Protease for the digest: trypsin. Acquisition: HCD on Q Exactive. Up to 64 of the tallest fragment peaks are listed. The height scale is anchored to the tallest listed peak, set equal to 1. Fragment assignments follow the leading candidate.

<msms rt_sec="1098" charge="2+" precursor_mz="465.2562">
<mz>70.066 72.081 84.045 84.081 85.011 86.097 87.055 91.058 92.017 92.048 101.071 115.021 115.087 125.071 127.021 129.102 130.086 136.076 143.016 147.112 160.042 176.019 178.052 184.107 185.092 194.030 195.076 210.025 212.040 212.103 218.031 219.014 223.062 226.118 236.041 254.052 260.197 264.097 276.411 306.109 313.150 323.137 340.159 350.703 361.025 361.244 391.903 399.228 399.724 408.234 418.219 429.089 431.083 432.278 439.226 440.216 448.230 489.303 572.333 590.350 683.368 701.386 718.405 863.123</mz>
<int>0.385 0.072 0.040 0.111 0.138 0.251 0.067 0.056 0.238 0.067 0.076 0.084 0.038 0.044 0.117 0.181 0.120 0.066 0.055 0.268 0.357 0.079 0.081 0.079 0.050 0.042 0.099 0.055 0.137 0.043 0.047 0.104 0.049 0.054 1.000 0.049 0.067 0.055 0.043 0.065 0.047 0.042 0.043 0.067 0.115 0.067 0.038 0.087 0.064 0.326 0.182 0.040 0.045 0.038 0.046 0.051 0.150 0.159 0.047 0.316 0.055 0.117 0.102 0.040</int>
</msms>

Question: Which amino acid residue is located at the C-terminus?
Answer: The residue is lysine (K).

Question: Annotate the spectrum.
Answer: 147.112 y1 +K, 260.197 y2 +I, 361.244 y3 +T, 432.278 y4 +A, 489.303 y5 +G, 590.350 y6 +T, 718.405 y7 +Q, 408.234 y8^2+ +P, 212.103 b2 +NP, 340.159 b3 +Q, 129.102 y1-18, 130.086 y1-17, 572.333 y6-18, 701.386 y7-17, 350.703 y7-18^2+, 399.228 y8-18^2+, 399.724 y8-17^2+, 195.076 b2-17, 323.137 b3-17, 87.055 a1, 184.107 a2, 70.066 immonium P, 84.045 immonium Q-17, 84.081 immonium K-17, 86.097 immonium L/I, 101.071 immonium Q

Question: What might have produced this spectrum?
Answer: NPQTGATIK
Posterior probability: 99%

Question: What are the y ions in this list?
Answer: y1, y2, y3, y4, y5, y6, y7 and y8.